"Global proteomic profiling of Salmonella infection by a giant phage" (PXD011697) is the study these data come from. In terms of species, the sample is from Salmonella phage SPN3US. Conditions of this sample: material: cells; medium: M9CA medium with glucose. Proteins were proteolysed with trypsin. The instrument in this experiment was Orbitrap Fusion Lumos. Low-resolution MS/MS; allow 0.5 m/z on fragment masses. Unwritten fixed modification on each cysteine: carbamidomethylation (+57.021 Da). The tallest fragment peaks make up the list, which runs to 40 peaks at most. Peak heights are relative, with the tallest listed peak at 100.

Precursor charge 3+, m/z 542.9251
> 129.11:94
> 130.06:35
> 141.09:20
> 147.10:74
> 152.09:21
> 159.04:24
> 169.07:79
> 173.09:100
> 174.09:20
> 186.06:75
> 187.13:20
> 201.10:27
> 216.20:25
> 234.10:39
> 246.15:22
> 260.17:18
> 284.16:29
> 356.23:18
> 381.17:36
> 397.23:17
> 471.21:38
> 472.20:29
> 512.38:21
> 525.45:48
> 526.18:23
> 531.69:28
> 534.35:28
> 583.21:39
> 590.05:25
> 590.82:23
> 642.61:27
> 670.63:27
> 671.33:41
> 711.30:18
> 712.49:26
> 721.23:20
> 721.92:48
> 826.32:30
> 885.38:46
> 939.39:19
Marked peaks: 129.11 = y1-H2O, 147.10 = y1, 169.07 = b2-NH3, 186.06 = b2, 216.20 = b5^2 or y2-H2O, 234.10 = y2, 356.23 = y6^2, 381.17 = y3, 526.18 = y9-NH3^2 or y9-H2O^2, 583.21 = y5, 642.61 = y11^2, 670.63 = y12^2, 711.30 = y6, 712.49 = y13-H2O^2, 721.23 = y13^2, 826.32 = y7, 939.39 = y8
Proposed sequence: GQTGSQELDKSDFSK
Match confidence: almost certain
Chemical formula: C67H107N19O28
Calculated mass: 1625.7533 Da
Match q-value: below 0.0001
From protein: Putative virion structural protein 4 (SPN3US_0050, G5DEE3)
Position in protein: 335-349
Organism: Salmonella phage